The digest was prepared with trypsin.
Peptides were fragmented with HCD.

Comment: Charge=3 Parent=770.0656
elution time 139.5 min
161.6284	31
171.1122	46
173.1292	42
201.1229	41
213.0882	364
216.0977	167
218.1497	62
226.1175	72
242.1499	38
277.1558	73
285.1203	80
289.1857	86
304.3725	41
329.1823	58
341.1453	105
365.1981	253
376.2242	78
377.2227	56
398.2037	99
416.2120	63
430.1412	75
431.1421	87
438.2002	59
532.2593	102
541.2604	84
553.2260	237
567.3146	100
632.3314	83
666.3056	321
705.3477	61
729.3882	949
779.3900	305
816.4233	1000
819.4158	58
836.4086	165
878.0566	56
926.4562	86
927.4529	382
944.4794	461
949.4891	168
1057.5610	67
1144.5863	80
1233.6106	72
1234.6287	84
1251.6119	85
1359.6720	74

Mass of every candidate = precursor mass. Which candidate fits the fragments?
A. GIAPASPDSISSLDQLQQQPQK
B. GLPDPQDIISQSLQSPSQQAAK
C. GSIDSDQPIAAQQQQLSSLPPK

Choice B, GLPDPQDIISQSLQSPSQQAAK. The b and y ion matches total 2 for A, 14 for B and 1 for C.

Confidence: high, 99%
Peak identities: 171.1122 [b2], 201.1229 [y2-NH3], 213.0882 [internal PD], 216.0977 [internal SQ], 218.1497 [y2], 226.1175 [internal PQ], 242.1499 [internal LQ], 289.1857 [y3], 329.1823 [internal ISQ], 341.1453 [internal DPQ], 365.1981 [y7^2], 416.2120 [internal ISQS], 553.2260 [internal PDPQD], 567.3146 [internal PQDII], 632.3314 [y6], 666.3056 [internal PDPQDI], 729.3882 [y7], 816.4233 [y8], 836.4086 [b8], 926.4562 [y9-H2O], 927.4529 [y9-NH3], 944.4794 [y9], 949.4891 [b9], 1057.5610 [y10], 1144.5863 [y11], 1233.6106 [b12-H2O], 1251.6119 [b12], 1359.6720 [y13]